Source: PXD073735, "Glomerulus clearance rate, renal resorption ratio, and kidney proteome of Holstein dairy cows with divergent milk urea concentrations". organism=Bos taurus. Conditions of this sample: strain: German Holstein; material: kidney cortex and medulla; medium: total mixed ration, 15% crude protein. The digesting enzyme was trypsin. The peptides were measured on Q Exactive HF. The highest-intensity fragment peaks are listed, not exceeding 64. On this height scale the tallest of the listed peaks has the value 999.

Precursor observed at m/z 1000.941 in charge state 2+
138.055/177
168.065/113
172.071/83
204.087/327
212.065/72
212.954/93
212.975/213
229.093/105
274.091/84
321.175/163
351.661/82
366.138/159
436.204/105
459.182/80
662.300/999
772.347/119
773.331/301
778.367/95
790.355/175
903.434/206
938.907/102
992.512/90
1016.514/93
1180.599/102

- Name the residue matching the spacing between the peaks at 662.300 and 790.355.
  The spacing comes out at 128.055. That corresponds to glutamine (Q), residue mass 128.059.

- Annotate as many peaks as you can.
  y6	662.300
y7-NH3	773.331
y8	903.434
y7	790.355
y3	321.175
y7-H2O	772.347
y4	436.204
b3	229.093
y9	1016.514
b2	172.071
b5	459.182
b3-NH3	212.065

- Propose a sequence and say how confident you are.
  * NGGETSEM[Oxidation]YLIQPEDSSK, 99%

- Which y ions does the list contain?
  y3, y4, y6, y7, y8 and y9.

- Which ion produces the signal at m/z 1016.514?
  The peak at m/z 1016.514 is assigned to y9, which represents the last 9 residues (LIQPEDSSK), charge 1+.

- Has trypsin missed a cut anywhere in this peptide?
  None present.